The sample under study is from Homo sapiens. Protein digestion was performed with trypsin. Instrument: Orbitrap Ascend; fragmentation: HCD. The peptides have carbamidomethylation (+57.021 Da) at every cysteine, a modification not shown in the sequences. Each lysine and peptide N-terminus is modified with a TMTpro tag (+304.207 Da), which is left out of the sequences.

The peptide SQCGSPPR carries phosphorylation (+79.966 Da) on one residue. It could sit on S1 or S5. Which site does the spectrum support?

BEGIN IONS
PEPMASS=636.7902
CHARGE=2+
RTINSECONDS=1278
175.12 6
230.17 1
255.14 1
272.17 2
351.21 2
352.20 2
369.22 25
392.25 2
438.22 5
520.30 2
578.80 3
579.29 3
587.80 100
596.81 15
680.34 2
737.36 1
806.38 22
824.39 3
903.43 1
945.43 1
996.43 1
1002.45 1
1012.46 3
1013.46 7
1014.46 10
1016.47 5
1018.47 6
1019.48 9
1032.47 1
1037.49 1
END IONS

The assignment to S5 agrees with b1 at 392.25, b2 at 520.30 and b3 at 680.34, while the assignment to S1 does not. S5 bears the modification, and the peptide is SQCGS(+79.97)PPR.

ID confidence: very strong, 99%
Identified fragments: 175.12 (y1), 255.14 (y2-NH3), 272.17 (y2), 351.21 (y3-H2O), 352.20 (y3-NH3), 369.22 (y3), 392.25 (b1), 520.30 (b2), 587.80 (p-H3PO4 2+), 680.34 (b3), 737.36 (b4), 806.38 (b5-H3PO4), 903.43 (b6-H3PO4)